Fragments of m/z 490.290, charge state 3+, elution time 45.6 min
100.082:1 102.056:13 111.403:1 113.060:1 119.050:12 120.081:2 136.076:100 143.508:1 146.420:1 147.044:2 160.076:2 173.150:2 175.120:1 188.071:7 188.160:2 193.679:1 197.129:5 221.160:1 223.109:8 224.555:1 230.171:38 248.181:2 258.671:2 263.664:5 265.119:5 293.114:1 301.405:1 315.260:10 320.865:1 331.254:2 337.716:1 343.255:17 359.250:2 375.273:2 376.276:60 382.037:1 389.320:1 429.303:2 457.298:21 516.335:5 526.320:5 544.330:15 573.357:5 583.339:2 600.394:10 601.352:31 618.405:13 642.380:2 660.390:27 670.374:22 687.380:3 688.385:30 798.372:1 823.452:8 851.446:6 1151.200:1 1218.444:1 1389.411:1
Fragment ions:
m/z 376.276: y_1
m/z 618.405: y_3
m/z 343.255: b_1
m/z 457.298: b_2
m/z 544.330: b_3
m/z 601.352: b_4
m/z 688.385: b_5
m/z 851.446: b_6
m/z 359.250: y_1-NH3
m/z 600.394: y_3-H2O
m/z 526.320: b_3-H2O
m/z 583.339: b_4-H2O
m/z 670.374: b_5-H2O
m/z 315.260: a_1
m/z 429.303: a_2
m/z 516.335: a_3
m/z 573.357: a_4
m/z 660.390: a_5
m/z 823.452: a_6
m/z 265.119: int. YE-CO
m/z 293.114: int. YE
m/z 102.056: imm(E)
m/z 136.076: imm(Y)
m/z 230.171: tag ion
Proposed peptide: [+229.1629]-LNSGSYELK[+229.1629]
Confidence in the match: good
Chemical formula: C60[13C]8H111N13[15N]2O20 | Share of listed intensity explained: 85% | Cleavages seen: 7 of 8 | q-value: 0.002 | Organism: Mus musculus | Measured neutral mass: 1467.848 Da | Residues whose order the peaks leave open: E7-L8

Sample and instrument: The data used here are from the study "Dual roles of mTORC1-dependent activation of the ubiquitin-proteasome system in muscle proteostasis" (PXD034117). The sample material stems from Mus musculus. Proteolysis was carried out with trypsin. MS/MS acquired on Q Exactive HF.